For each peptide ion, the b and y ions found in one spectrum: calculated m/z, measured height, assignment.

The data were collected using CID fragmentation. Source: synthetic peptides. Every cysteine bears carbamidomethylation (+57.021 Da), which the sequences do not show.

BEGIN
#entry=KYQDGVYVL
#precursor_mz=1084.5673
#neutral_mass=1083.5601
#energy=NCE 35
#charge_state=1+
394.2336=0.003 = y3
420.2242=0.042 = b3
493.3021=0.010 = y4
535.2511=0.479 = b4
550.3235=0.002 = y5
592.2725=0.022 = b5
665.3505=0.008 = y6
691.3409=0.321 = b6
793.4091=0.018 = y7
854.4043=0.353 = b7
953.4727=1.000 = b8
956.4724=0.032 = y8
END

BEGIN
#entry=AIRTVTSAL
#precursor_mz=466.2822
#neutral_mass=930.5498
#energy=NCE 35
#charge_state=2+
132.1019=0.016 = y1
185.1284=0.026 = b2
203.1390=0.098 = y2
221.6423=0.001 = b4^2
271.1765=0.001 = b5^2
290.1711=0.079 = y3
321.7003=0.009 = b6^2
341.2296=0.127 = b3
365.2163=0.054 = b7^2
374.2216=0.016 = y7^2
391.2187=0.530 = y4
400.7349=1.000 = b8^2
430.7636=0.016 = y8^2
442.2773=0.051 = b4
490.2871=0.008 = y5
541.3456=0.164 = b5
591.3348=0.055 = y6
642.3933=0.187 = b6
729.4254=0.182 = b7
747.4359=0.085 = y7
800.4625=0.554 = b8
860.5200=0.001 = y8
END

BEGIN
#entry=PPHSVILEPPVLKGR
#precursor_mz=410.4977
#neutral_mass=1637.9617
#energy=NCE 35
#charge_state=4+
158.4447=0.005 = y4^3
175.1190=0.008 = y1
180.6213=0.007 = y3^2
191.4675=0.003 = y5^3
195.1128=0.003 = b2
210.1055=0.019 = b4^2
232.1404=0.018 = y2
237.1634=0.081 = y4^2
256.1693=0.011 = y7^3
259.6397=0.153 = b5^2
286.6976=0.010 = y5^2
299.1835=0.004 = y8^3
316.1818=0.176 = b6^2
332.1717=0.029 = b3
335.2239=0.054 = y6^2
336.8782=0.099 = y9^3
360.2354=0.027 = y3
372.7238=0.112 = b7^2
374.5729=0.249 = y10^3
383.7503=1.000 = y7^2
419.2037=0.055 = b4
436.6064=0.010 = y12^3
437.2451=0.113 = b8^2
448.2716=0.178 = y8^2
473.3195=0.036 = y4
482.2927=0.008 = y13^3
485.7715=0.035 = b9^2
504.8137=0.638 = y9^2
514.6436=0.067 = y14^3
518.2722=0.360 = b5
534.2979=0.021 = b10^2
561.3557=0.567 = y10^2
572.3879=0.016 = y5
583.8320=0.010 = b11^2
610.8899=0.009 = y11^2
631.3562=0.188 = b6
640.3741=0.003 = b12^2
654.4059=0.003 = y12^2
669.4406=0.011 = y6
704.4216=0.001 = b13^2
744.4403=0.037 = b7
766.4934=0.043 = y7
873.4828=0.006 = b8
895.5359=0.009 = y8
970.5356=0.001 = b9
END

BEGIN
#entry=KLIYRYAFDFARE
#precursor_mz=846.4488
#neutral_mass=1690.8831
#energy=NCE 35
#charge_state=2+
242.1863=0.004 = b2
304.1616=0.010 = y2
355.2704=0.013 = b3
375.1987=0.050 = y3
419.2527=0.004 = b6^2
428.2034=0.004 = y7^2
518.3337=0.018 = b4
522.2671=1.000 = y4
528.3055=0.012 = b8^2
585.8190=0.023 = b9^2
587.7856=0.024 = y9^2
637.2940=0.047 = y5
659.3531=0.013 = b10^2
669.3173=0.022 = y10^2
674.4348=0.085 = b5
694.8717=0.042 = b11^2
725.8593=0.032 = y11^2
772.9222=0.366 = b12^2
782.4014=0.957 = y12^2
784.3624=0.054 = y6
837.4981=0.137 = b6
855.3995=0.044 = y7
END

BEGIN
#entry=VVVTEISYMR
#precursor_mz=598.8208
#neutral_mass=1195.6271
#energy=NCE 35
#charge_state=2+
175.1190=0.019 = y1
199.1441=0.260 = b2
298.2125=0.141 = b3
306.1594=0.130 = y2
335.1731=0.002 = y5^2
399.2602=0.123 = b4
399.6944=0.123 = y6^2
450.2182=0.023 = y7^2
469.2228=0.453 = y3
499.7524=0.286 = y8^2
528.3028=0.297 = b5
549.2866=0.042 = y9^2
556.2548=0.598 = y4
641.3868=0.266 = b6
669.3389=0.655 = y5
728.4189=0.202 = b7
798.3815=0.352 = y6
891.4822=0.050 = b8
899.4291=0.723 = y7
998.4976=1.000 = y8
1022.5227=0.069 = b9
1097.5659=0.017 = y9
END

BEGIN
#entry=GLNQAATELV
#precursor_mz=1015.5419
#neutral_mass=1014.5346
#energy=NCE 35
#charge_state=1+
285.1557=0.001 = b3
360.2129=0.001 = y3
413.2143=0.008 = b4
461.2606=0.003 = y4
484.2514=0.051 = b5
532.2977=0.009 = y5
555.2885=0.076 = b6
603.3348=0.032 = y6
656.3362=0.090 = b7
731.3934=0.027 = y7
785.3788=0.469 = b8
845.4363=0.063 = y8
898.4629=1.000 = b9
958.5204=0.001 = y9
END